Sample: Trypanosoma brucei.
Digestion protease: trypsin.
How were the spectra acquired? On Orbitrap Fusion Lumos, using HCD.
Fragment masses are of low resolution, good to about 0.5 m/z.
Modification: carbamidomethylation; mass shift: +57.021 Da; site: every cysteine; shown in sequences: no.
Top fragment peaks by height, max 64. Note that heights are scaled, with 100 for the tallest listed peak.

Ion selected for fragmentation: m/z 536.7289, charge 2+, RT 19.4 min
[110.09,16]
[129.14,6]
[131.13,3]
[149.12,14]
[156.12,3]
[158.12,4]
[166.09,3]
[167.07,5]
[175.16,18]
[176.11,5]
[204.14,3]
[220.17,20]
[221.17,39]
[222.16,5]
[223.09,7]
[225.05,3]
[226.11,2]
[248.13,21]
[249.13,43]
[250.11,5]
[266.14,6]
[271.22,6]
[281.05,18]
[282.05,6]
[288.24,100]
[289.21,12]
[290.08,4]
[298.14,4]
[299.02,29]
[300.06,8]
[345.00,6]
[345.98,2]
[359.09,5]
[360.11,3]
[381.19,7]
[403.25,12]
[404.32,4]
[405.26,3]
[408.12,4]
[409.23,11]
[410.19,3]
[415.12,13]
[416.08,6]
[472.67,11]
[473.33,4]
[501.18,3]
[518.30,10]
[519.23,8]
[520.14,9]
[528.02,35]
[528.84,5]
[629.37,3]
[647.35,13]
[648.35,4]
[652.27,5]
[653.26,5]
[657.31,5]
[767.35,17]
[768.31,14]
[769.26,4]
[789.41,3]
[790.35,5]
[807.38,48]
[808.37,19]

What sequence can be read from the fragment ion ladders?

Charge 2+ and m/z 536.7289 put the neutral mass of the precursor at 1071.443 Da.

y series | from C-terminus | start H2O + H+ (19.018):
y1 175.16: +156.14 = R
y2 288.24: +113.08 = L/I
y3 403.25: +115.01 = D
y4 518.30: +115.05 = D
y5 647.35: +129.05 = E
y6 807.38: +160.03 = C(+57.02)
From the last y ion to the whole peptide (MH+): 265.07 = a gap that could be H + K/Q

From these steps alone: [gap 265.07]CEDDLR. L stands for leucine or isoleucine, which have the same mass.

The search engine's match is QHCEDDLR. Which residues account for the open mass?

QH weighs 265.117, for the gap of 265.07.
The whole peptide comes to 1071.440 Da, against 1071.443 measured.

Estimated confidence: confident
Labelled peaks: 175.16 -> y1 | 288.24 -> y2 | 403.25 -> y3 | 518.30 -> y4 | 647.35 -> y5 | 807.38 -> y6 | 472.67 -> y7^2 | 266.14 -> b2 | 158.12 -> y1-NH3 | 271.22 -> y2-NH3 | 629.37 -> y5-H2O | 789.41 -> y6-H2O | 790.35 -> y6-NH3 | 248.13 -> b2-H2O | 249.13 -> b2-NH3 | 408.12 -> b3-H2O | 409.23 -> b3-NH3 | 652.27 -> b5-H2O | 767.35 -> b6-H2O | 528.02 -> p-H2O^2 | 110.09 -> immonium H | 410.19 -> b3-NH3 13C | 648.35 -> y5 13C | 808.37 -> y6 13C